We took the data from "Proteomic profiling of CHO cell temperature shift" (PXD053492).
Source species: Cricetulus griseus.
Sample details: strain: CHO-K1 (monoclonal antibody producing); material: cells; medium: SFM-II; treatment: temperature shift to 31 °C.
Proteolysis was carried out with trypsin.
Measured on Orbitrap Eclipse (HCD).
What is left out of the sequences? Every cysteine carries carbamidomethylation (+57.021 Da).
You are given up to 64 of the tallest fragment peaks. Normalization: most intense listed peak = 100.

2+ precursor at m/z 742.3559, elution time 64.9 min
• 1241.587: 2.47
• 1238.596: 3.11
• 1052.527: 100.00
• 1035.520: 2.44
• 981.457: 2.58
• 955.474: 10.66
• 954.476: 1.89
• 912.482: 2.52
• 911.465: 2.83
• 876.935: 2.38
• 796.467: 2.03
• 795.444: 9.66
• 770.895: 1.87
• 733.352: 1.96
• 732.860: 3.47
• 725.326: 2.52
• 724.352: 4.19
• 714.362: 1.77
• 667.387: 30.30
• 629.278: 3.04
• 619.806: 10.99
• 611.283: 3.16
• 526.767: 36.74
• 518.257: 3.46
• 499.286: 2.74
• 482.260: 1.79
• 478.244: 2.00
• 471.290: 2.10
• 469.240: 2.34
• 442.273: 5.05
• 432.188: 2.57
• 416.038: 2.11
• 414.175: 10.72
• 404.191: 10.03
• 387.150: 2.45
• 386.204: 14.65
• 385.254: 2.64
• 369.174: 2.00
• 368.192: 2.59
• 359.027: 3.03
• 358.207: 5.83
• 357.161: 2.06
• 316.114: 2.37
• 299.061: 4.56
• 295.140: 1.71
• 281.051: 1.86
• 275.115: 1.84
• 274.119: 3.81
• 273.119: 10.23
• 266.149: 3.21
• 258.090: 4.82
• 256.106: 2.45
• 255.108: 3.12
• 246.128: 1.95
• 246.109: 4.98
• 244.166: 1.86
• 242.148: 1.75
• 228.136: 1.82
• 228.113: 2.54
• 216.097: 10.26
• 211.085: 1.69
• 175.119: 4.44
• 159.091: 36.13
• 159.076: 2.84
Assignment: TGSWPCQPQGPLR (confidence 99%)
Modified residues: only the fixed ones
Theoretical neutral mass: 1482.7038 Da
Mass error: -4.4 ppm
Explained intensity: 69%
Backbone bonds with an ion: 9 of 12
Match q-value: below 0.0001
Stretches of unproven order: T1-G2, P8-Q9, P11-L12
Interpreted peaks:
159.076 b2
159.091 imm. W
175.119 y1
246.109 b3
256.106 internal SW-H2O
258.090 internal PC
274.119 internal SW
385.254 y3
404.191 a4
414.175 b4-H2O
432.188 b4
442.273 y4
478.244 y8^2+
518.257 y9-NH3^2+
526.767 y9^2+
619.806 y10^2+
667.387 y6
733.352 p-H2O^2+
795.444 y7
955.474 y8
1052.527 y9
1238.596 y10